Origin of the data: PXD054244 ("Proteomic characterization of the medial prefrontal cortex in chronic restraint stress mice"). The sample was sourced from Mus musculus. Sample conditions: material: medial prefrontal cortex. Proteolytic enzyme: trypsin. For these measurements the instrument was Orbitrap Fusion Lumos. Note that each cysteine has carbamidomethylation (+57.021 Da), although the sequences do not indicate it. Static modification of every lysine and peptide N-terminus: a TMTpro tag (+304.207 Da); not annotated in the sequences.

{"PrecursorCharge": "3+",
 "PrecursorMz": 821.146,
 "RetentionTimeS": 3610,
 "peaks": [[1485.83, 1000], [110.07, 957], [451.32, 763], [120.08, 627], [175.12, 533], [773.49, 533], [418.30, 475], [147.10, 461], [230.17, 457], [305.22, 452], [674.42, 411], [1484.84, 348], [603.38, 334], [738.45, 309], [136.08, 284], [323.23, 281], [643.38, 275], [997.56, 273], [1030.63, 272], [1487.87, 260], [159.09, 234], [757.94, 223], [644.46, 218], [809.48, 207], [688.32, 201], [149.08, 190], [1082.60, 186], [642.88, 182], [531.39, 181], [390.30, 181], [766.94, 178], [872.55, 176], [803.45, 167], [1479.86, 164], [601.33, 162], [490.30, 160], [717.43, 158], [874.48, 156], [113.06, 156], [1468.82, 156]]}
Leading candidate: NLAAVVTGLVHSWAWTK, 98%
Formula: C103[13C]14H183N25[15N]4O28 | Theoretical neutral mass: 2460.4138 Da | Matched intensity: 41% | Bond coverage: 9 of 16 | Protein: Malonate--CoA ligase ACSF3, mitochondrial (Acsf3, Q3URE1) | Location: 218-234
Interpreted peaks: 110.07 -> H immonium; 159.09 -> W immonium; 305.22 -> whole tag; 451.32 -> y1; 601.33 -> y7-H2O^2+; 603.38 -> b3; 674.42 -> b4; 738.45 -> y3; 773.49 -> b5; 809.48 -> y4; 872.55 -> b6; 997.56 -> b16-NH3^2+; 1030.63 -> b8; 1082.60 -> y6